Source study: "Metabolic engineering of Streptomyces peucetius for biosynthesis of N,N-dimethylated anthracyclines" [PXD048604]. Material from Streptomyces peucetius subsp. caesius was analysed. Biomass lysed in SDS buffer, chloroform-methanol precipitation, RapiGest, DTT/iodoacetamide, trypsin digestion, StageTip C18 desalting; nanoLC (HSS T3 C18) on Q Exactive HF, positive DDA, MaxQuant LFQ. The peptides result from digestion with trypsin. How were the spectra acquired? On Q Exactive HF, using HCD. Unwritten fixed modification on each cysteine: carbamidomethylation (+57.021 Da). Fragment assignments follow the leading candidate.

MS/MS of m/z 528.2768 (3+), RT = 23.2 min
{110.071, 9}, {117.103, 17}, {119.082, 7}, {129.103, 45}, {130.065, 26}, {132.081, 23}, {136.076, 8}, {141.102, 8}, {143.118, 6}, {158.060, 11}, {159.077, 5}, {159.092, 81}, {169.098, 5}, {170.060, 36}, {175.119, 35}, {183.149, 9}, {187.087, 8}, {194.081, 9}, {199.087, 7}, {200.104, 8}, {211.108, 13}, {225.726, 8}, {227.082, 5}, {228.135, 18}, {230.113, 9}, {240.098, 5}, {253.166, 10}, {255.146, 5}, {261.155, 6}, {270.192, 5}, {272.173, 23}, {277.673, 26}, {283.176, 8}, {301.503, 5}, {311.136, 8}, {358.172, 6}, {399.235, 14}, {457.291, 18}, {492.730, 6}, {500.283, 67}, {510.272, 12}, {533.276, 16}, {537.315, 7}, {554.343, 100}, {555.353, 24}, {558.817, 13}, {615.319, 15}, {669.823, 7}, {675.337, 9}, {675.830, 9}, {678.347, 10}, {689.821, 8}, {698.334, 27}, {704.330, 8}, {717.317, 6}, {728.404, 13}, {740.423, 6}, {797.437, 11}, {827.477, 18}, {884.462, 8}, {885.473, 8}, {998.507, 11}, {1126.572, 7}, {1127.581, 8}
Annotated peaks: 159.092 (imm. W) | 175.119 (y1) | 211.108 (b2-NH3) | 228.135 (b2) | 255.146 (y2-NH3) | 272.173 (y2) | 277.673 (y5++) | 283.176 (int(PGK)) | 358.172 (int(QTQ)) | 457.291 (y4) | 537.315 (y5-NH3) | 554.343 (y5) | 669.823 (y12-NH3++) | 678.347 (y12++) | 740.423 (y6) | 797.437 (y7) | 884.462 (y8) | 885.473 (y8 isotope) | 998.507 (y9) | 1126.572 (y10) | 1127.581 (y10 isotope)
Sequence: VQTQQNSGWPGKPR
ID confidence: secure, 99%
Lower-ranked matches: -
PTMs: none | Matched intensity: 42% | Cleavages seen: 10 of 13 | Observed mass: 1581.809 Da